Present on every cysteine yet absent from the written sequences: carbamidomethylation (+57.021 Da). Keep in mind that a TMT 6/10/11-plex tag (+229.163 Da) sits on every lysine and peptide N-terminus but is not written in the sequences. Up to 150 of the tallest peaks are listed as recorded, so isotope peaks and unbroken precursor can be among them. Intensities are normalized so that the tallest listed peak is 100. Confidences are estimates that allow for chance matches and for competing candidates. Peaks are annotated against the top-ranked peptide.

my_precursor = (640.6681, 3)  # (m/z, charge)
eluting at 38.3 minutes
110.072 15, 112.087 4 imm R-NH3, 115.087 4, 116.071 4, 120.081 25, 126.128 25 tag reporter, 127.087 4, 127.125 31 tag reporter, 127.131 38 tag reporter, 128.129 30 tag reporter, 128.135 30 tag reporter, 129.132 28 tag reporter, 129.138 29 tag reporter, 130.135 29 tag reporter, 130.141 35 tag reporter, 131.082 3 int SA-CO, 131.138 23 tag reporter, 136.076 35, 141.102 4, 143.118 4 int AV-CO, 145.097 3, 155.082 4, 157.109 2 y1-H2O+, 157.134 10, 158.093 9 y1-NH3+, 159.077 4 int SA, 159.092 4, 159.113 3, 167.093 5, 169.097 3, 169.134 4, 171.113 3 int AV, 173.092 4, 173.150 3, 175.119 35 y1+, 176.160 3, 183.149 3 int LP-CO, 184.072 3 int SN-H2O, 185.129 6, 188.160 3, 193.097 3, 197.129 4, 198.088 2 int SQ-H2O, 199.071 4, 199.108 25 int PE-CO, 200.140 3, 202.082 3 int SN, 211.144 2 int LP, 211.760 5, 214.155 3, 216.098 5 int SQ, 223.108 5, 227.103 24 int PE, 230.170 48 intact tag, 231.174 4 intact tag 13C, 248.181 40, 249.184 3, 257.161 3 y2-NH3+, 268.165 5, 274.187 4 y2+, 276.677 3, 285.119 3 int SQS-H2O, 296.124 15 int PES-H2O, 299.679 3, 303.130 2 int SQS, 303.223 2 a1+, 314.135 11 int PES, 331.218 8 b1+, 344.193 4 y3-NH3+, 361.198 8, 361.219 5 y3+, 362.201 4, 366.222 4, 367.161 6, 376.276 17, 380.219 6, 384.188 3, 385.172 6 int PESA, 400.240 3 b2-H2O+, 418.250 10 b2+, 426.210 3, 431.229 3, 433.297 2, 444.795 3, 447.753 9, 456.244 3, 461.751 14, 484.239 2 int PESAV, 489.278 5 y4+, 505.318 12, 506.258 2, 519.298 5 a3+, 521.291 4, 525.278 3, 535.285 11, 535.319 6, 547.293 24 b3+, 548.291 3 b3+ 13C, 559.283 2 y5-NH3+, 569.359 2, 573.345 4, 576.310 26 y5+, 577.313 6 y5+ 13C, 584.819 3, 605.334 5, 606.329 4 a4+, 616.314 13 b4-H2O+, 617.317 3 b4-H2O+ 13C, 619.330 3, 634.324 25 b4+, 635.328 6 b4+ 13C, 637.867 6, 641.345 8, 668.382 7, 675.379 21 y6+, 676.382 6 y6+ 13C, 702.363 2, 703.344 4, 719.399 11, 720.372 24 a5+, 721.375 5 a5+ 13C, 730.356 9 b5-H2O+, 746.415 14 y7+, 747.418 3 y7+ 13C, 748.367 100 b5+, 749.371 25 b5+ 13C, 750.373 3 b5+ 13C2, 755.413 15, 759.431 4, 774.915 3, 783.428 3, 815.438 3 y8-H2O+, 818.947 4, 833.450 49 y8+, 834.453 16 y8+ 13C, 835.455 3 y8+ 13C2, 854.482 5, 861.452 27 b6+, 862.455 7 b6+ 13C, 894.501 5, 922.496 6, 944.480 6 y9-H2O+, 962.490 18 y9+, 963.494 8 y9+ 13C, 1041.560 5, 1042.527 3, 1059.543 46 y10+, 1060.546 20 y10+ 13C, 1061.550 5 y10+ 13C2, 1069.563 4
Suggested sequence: TSESNLPESAVSQSVR
Assignment confidence: secure
Could also be: none in contention
Modified residues: only the fixed ones; Chemical formula: C76[13C]4H135N22[15N]O31; Error: +1.3 ppm; Explained intensity: 71%; Bonds covered: 15 of 15; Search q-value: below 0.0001; Protein: Cyanobacterial aminoacyl-tRNA synthetase CAAD domain-containing protein (Synpcc7942_1832, Q31M57); Protein positions: 2-17; Protein's organism: Synechococcus elongatus; Residues whose order the peaks leave open: none

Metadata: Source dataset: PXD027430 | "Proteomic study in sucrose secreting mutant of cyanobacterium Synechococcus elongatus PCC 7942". Biological source: Synechococcus elongatus PCC 7942 = FACHB-805. Recorded for this sample: strain: PCC 7942. Enzymatic digestion was performed using trypsin. These spectra were measured on Q Exactive HF.